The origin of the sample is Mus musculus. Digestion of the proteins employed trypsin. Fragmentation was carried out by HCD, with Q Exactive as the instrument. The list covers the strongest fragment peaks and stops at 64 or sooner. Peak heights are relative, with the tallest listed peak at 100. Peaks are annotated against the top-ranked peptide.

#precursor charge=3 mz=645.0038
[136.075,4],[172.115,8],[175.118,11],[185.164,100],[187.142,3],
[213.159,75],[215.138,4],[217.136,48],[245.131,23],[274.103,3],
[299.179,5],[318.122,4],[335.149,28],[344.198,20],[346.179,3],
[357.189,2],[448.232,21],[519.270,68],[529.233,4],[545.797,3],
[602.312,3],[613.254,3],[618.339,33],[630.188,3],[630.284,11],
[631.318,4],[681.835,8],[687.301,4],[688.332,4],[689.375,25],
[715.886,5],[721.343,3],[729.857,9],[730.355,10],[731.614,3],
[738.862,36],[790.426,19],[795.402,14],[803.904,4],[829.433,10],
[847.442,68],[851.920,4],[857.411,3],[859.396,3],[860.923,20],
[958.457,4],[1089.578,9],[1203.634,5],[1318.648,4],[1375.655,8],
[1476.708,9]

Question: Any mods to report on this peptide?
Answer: The answer is yes: a diglycine remnant of ubiquitin on K9 and carbamidomethylation on C16.

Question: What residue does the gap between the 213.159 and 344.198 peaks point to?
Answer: The peaks are 131.039 apart, matching methionine (M) with residue mass 131.040.

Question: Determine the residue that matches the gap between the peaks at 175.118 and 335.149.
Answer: Peak-to-peak difference 160.031; matches cysteine (C) with carbamidomethylation, residue mass 160.031.

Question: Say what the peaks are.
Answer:
185.164,a2
213.159,b2
519.270,y4
847.442,y8
217.136,IM-CO internal
738.862,y13++
618.339,y5
335.149,y2
689.375,y6
245.131,IM internal
448.232,y3
860.923,y15++
344.198,b3
790.426,y7
795.402,y14++
175.118,y1
829.433,y8-H2O
730.355,y13-NH3++
1476.708,y13
729.857,y13-H2O++
1089.578,y9
1375.655,y12
1203.634,y10
529.233,GDNK(gg) internal
851.920,y15-H2O++
215.138,IT internal
318.122,y2-NH3
1318.648,y11
688.332,y12++
274.103,TGD internal
602.312,y10++
346.179,MIT internal
187.142,IT-CO internal
357.189,NK(gg) internal

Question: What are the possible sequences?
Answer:
  VIMITGDNK(gg)GTAVAIC(cam)R	almost certain, 99%

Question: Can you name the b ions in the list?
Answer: b2 and b3.

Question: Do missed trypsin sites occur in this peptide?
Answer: No missed sites.

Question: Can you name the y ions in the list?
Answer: y1, y2, y3, y4, y5, y6, y7, y8, y9, y10, y11, y12, y13, y14 and y15.

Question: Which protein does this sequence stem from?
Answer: Sarcoplasmic/endoplasmic reticulum calcium ATPase 2 (Atp2a2, O55143), residues 620 to 636.